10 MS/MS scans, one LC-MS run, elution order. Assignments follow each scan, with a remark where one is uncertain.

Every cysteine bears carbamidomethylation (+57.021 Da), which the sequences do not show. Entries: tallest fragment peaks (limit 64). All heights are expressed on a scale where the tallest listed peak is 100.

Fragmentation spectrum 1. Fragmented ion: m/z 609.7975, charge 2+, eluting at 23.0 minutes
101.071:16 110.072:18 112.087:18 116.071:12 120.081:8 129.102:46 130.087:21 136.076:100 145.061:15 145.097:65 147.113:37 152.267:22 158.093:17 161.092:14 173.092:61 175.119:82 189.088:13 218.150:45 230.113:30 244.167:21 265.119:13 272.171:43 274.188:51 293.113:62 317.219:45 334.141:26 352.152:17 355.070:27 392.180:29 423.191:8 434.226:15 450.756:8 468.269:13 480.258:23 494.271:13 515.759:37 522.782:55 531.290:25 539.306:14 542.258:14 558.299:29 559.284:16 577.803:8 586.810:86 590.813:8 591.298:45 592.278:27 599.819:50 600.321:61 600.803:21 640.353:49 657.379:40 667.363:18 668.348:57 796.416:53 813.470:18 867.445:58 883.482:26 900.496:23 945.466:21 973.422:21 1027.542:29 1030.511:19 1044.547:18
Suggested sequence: TSYAQHQQ(deam)VR (confidence 0.75); TSYAQHQ(deam)QVR (confidence 0.20)
Identified fragments, taking the likeliest candidate: 101.071 imm. Q; 110.072 imm. H; 112.087 imm. R-NH3; 136.076 imm. Y; 158.093 y1-NH3; 161.092 a2; 175.119 y1; 189.088 b2; 274.188 y2; 334.141 b3-H2O; 352.152 b3; 423.191 b4; 434.226 y7++; 515.759 y8++; 531.290 y4; 559.284 y9++; 600.803 precursor-H2O++; 668.348 y5; 796.416 y6; 867.445 y7; 1030.511 y8

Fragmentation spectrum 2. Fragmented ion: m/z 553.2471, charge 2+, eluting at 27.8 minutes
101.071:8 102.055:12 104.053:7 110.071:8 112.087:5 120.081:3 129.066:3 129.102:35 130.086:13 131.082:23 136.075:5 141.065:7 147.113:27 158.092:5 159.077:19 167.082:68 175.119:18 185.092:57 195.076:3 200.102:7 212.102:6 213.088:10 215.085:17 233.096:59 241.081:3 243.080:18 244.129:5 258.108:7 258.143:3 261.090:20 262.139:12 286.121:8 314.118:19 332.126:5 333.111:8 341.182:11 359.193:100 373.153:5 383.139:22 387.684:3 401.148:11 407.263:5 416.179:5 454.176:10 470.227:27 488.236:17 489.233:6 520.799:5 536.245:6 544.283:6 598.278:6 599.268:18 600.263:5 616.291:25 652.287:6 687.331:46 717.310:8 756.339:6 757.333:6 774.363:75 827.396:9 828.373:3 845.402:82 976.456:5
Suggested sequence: EMASAQEPDK (confidence 0.99)
Identified fragments: 101.071 imm. Q; 102.055 a1; 104.053 imm. M; 129.102 y1-H2O; 130.086 y1-NH3; 131.082 int. AS-CO; 141.065 int. AS-H2O; 147.113 y1; 159.077 int. AS; 185.092 int. PD-CO; 200.102 int. AQ; 213.088 int. PD; 233.096 a2; 243.080 b2-H2O; 244.129 y2-H2O; 258.108 int. QE; 261.090 b2; 262.139 y2; 314.118 b3-H2O; 332.126 b3; 341.182 y3-H2O; 359.193 y3; 387.684 y7++; 401.148 b4-H2O; 416.179 int. SAQE; 470.227 y4-H2O; 488.236 y4; 598.278 y5-H2O; 599.268 y5-NH3; 616.291 y5; 687.331 y6; 757.333 y7-NH3; 774.363 y7; 827.396 y8-H2O; 828.373 y8-NH3; 845.402 y8

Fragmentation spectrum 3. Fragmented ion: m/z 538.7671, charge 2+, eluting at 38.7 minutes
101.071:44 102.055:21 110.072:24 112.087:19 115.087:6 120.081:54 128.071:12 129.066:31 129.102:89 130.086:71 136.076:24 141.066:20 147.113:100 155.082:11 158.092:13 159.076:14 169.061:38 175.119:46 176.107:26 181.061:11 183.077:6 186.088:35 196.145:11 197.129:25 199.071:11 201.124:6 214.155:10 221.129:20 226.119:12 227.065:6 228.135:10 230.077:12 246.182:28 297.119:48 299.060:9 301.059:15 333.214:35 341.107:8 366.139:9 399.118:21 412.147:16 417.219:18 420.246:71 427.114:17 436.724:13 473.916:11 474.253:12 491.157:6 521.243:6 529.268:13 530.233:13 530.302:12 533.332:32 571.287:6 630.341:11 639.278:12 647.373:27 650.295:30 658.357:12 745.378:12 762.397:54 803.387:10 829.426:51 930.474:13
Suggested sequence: Q(deam)GQDNLSSVK (confidence 0.70); QGQ(deam)DNLSSVK (confidence 0.25)
Identified fragments, taking the likeliest candidate: 101.071 imm. Q; 102.055 a1; 129.102 y1-H2O; 130.086 y1-NH3; 147.113 y1; 158.092 int. GQ-CO; 159.076 a2; 169.061 b2-H2O; 186.088 int. GQ; 201.124 int. LS; 228.135 int. NL; 230.077 int. DN; 246.182 y2; 297.119 b3-H2O; 333.214 y3; 412.147 b4-H2O; 420.246 y4; 436.724 y8-H2O++; 533.332 y5; 630.341 y6-NH3; 639.278 b6-H2O; 647.373 y6; 745.378 y7-NH3; 762.397 y7

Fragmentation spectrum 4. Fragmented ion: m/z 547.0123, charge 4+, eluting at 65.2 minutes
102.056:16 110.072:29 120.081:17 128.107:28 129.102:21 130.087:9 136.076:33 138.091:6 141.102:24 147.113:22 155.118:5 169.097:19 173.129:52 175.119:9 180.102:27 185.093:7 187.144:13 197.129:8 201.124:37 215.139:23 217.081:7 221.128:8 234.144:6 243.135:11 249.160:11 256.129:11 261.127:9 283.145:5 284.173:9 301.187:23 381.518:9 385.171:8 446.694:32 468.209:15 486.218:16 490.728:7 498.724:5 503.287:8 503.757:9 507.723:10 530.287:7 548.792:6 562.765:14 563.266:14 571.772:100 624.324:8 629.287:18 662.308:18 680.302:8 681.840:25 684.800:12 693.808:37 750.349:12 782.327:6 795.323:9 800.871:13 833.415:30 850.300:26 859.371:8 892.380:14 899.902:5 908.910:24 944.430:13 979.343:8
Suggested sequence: VTPASETLEDPCRTESQHK (confidence 0.99)
Identified fragments: 102.056 imm. E; 110.072 imm. H; 129.102 y1-H2O; 130.087 y1-NH3; 141.102 int. PA-CO; 147.113 y1; 169.097 int. PA; 173.129 a2; 187.144 int. TL-CO; 197.129 int. TL-H2O; 201.124 b2; 215.139 int. TL; 217.081 int. SE; 243.135 int. LE; 256.129 int. PAS; 284.173 y2; 381.518 y9+++; 385.171 int. PASE; 486.218 int. PASET; 562.765 y9-H2O++; 563.266 y9-H2O++ isotope; 571.772 y9++; 629.287 y10++; 662.308 y17+++; 684.800 y11-H2O++; 693.808 y11++; 750.349 y12++; 800.871 y13++; 899.902 y15-H2O++; 908.910 y15++; 944.430 y16++

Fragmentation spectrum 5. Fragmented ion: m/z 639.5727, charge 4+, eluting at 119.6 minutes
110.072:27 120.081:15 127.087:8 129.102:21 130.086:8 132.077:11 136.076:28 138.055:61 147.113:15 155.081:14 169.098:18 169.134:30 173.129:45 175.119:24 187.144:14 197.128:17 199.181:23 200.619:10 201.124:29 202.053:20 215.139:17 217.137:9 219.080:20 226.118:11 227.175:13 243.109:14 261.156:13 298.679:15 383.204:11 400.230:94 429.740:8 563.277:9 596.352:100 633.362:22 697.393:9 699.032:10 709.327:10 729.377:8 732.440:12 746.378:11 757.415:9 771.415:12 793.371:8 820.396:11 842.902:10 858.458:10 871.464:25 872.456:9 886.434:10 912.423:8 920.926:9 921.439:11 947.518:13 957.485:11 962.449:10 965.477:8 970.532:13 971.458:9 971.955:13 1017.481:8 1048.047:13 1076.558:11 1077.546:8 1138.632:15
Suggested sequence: AM(ox)NQPLNHMNLHPAVSSTPVPQR (confidence 0.90)
Identified fragments: 110.072 imm. H; 155.081 b2-CH4SO; 169.098 int. PA; 169.134 int. PV-CO; 175.119 y1; 197.128 int. PV; 200.619 y3++; 219.080 b2; 226.118 int. QP; 243.109 int. NQ; 298.679 y5++; 383.204 y3-NH3; 400.230 y3; 596.352 y5; 697.393 y6; 699.032 y19+++; 709.327 b12++; 793.371 b14++; 842.902 b15++; 871.464 y8; 920.926 b17-H2O++; 970.532 y9; 971.458 b18-H2O++; 971.955 b18-NH3++; 1048.047 y19++; 1138.632 y11

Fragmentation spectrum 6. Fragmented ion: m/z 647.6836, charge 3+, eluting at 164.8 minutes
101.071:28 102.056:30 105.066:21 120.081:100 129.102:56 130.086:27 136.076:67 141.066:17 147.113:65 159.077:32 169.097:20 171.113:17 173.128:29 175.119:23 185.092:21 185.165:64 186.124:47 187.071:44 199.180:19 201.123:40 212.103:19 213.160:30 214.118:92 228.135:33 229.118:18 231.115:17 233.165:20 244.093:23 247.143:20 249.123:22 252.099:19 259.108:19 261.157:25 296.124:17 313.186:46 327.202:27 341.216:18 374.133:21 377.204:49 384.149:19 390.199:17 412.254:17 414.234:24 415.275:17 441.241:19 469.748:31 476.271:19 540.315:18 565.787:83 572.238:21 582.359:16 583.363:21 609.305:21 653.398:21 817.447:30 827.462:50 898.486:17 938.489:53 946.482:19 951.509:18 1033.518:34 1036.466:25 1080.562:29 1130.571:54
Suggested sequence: VNVVQLASPSENNLVTEK (confidence 0.99)
Identified fragments: 101.071 imm. Q; 102.056 imm. E; 129.102 y1-H2O; 130.086 y1-NH3; 147.113 y1; 186.124 a2; 214.118 b2; 313.186 b3; 327.202 int. VVQ; 341.216 int. VQL; 377.204 y3; 412.254 b4; 476.271 y4; 540.315 b5; 565.787 y10++; 609.305 y11++; 653.398 b6; 817.447 y7; 946.482 y8; 1033.518 y9; 1130.571 y10

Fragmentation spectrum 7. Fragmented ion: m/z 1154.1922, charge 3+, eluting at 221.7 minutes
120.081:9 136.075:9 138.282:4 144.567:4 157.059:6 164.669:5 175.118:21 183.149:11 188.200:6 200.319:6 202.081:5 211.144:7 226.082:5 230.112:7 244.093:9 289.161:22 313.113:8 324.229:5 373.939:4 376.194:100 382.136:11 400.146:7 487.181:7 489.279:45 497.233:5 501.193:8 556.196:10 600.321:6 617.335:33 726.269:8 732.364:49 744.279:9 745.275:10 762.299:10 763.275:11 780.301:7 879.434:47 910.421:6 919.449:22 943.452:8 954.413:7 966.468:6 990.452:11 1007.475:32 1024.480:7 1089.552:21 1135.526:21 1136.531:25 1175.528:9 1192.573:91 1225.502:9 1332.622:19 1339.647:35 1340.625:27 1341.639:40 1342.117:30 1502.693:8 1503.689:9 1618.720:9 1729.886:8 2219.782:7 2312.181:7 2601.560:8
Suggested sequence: ENSSSSSTPLSNGPLNGDVDYFGQQFDQISNR (confidence 0.90)
Identified fragments: 120.081 imm. F; 136.075 imm. Y; 175.118 y1; 183.149 int. PL-CO; 202.081 int. NS; 211.144 int. PL; 226.082 b2-H2O; 244.093 b2; 289.161 y2; 313.113 b3-H2O; 376.194 y3; 400.146 b4-H2O; 487.181 b5-H2O; 489.279 y4; 497.233 int. PLNGD; 617.335 y5; 732.364 y6; 762.299 b8-H2O; 763.275 b8-NH3; 780.301 b8; 879.434 y7; 990.452 b10; 1007.475 y8; 1135.526 y20++; 1175.528 y10-NH3; 1192.573 y10; 1332.622 y24-NH3++; 1339.647 y11; 1502.693 y12; 1503.689 y12 isotope

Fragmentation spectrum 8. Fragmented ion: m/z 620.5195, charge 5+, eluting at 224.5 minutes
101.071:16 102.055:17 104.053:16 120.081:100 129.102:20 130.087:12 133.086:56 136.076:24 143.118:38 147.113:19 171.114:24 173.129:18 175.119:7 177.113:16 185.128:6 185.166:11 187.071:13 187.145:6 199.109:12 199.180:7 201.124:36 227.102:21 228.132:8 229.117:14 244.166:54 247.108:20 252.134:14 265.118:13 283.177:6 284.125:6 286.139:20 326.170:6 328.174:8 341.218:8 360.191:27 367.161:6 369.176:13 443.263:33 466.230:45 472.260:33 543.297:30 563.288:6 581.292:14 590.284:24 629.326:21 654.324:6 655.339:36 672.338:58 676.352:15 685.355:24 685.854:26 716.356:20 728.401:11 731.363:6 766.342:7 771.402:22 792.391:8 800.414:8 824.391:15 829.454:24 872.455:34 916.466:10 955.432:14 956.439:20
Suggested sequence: YTLPPGVDPTQVSSSLSPEGTLTVEAPMPK (confidence 0.90)
Identified fragments: 101.071 imm. Q; 102.055 imm. E; 104.053 imm. M; 129.102 y1-H2O; 130.087 y1-NH3; 136.076 imm. Y; 147.113 y1; 244.166 y2; 247.108 b2-H2O; 252.134 int. PPG; 265.118 b2; 284.125 int. PEG; 360.191 b3-H2O; 369.176 int. PGVD; 466.230 int. PPGVD; 472.260 y4; 543.297 y5; 629.326 b6; 654.324 y6-H2O; 672.338 y6; 676.352 y13-H2O++; 685.355 y13++; 685.854 y13++ isotope; 728.401 b7; 771.402 y7; 872.455 y8

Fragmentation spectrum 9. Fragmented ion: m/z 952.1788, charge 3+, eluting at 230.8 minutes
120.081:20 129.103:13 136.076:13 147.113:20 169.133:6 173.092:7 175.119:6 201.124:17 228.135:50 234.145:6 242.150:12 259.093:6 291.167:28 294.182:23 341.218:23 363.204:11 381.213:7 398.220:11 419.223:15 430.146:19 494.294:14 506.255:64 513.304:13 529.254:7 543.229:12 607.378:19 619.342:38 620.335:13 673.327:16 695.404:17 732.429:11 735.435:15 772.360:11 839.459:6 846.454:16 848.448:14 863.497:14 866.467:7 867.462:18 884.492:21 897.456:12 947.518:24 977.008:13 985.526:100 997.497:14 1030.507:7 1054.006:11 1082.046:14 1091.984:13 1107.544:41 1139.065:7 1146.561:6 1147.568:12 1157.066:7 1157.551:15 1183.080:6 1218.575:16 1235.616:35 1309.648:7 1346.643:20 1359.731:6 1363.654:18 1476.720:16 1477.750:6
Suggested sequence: VQLATSIGNPPVSLLQQCTNILSQGSK selected as M+1 (confidence 0.90)
Identified fragments: 129.103 y1-H2O; 147.113 y1; 173.092 int. AT; 201.124 int. SI; 228.135 b2; 234.145 y2; 242.150 int. QL; 291.167 y3; 294.182 int. PPV; 341.218 b3; 381.213 int. PPVS; 419.223 y4; 494.294 int. PPVSL; 506.255 y5; 513.304 b5; 607.378 int. PPVSLL; 619.342 y6; 673.327 y12-H2O++; 695.404 b7-H2O; 732.429 y7; 846.454 y8; 866.467 b9-H2O; 867.462 b9-NH3; 884.492 b9; 947.518 y9; 977.008 y18-NH3++; 985.526 y18++; 1107.544 y10; 1218.575 y11-NH3; 1235.616 y11; 1346.643 y12-NH3; 1363.654 y12

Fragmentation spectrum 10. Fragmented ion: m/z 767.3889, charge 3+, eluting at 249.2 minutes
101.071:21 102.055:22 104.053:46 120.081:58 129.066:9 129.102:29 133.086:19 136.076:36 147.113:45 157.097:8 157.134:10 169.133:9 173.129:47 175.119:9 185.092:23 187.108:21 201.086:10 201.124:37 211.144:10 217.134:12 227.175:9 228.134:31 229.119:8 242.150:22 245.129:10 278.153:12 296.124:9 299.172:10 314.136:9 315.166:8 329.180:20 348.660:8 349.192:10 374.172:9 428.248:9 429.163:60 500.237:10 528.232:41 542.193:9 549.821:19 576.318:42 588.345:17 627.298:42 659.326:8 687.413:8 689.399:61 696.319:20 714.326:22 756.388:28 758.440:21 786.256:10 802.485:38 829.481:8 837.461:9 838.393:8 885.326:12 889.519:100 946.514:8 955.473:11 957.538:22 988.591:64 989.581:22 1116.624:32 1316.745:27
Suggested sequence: (pyro)-QDMPSEDVVSLQVSLINLAMK (confidence 0.99)
Identified fragments: 101.071 imm. Q; 102.055 imm. E; 104.053 imm. M; 129.102 y1-H2O; 147.113 y1; 278.153 y2; 296.124 int. PSE-H2O; 299.172 int. NLA; 314.136 int. PSE; 315.166 int. QVS; 329.180 int. SLQ; 349.192 y3; 428.248 int. VSLQ; 429.163 int. PSED; 528.232 int. PSEDV; 542.193 b5; 549.821 y10-H2O++; 576.318 y5; 627.298 int. PSEDVV; 689.399 y6; 786.256 b7; 802.485 y7; 885.326 b8; 889.519 y8; 988.591 y9; 1116.624 y10; 1316.745 y12

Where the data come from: Derived from Homo sapiens. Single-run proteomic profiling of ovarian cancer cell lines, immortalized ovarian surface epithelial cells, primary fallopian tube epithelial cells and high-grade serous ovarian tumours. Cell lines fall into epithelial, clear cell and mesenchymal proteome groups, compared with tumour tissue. Experimental condition: material: cell line; strain: IOSE7675. Digestion enzyme: trypsin. Fragmented using HCD.